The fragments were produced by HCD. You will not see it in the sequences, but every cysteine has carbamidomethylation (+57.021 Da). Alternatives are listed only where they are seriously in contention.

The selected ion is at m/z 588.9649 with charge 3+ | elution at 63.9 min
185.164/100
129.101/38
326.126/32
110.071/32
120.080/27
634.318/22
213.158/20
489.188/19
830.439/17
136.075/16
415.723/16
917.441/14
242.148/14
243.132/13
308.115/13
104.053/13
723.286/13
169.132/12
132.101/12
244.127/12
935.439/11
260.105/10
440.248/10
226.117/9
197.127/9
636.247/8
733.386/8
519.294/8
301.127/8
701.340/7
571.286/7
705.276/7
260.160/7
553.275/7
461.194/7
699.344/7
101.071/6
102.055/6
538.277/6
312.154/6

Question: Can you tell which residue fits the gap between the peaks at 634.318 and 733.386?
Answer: The distance between the peaks is 99.068, which fits the residue mass of valine (V), 99.068.

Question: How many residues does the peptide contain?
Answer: It contains 15 residues.

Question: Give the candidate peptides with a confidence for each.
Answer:
1. VIGMHYFSPVDKMQL (prob. 0.99)

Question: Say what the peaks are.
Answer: 185.164 (a2), 326.126 (int GMH), 110.071 (imm. H), 120.080 (imm. F), 634.318 (y5), 213.158 (b2), 489.188 (int GMHY), 830.439 (y7), 136.075 (imm. Y), 415.723 (y7^2), 242.148 (y2-H2O), 243.132 (y2-NH3), 104.053 (imm. M), 169.132 (int PV-CO), 132.101 (y1), 244.127 (int DK), 935.439 (b8), 260.105 (int MQ), 440.248 (int PVDK), 197.127 (int PV), 733.386 (y6), 519.294 (y4), 301.127 (int HY), 701.340 (b6), 571.286 (int PVDKM), 260.160 (y2), 699.344 (int PVDKMQ), 101.071 (imm. Q), 538.277 (b5), 312.154 (int PVD)

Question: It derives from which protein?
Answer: Trifunctional enzyme subunit alpha, mitochondrial (HADHA, P40939), residues 494 to 508.

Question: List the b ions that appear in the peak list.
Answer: b2, b5, b6 and b8.

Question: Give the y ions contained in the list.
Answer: y1, y2, y4, y5, y6 and y7.

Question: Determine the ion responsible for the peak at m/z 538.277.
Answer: The ion at m/z 538.277 is b5, corresponding to the first 5 residues (VIGMH), charge 1+.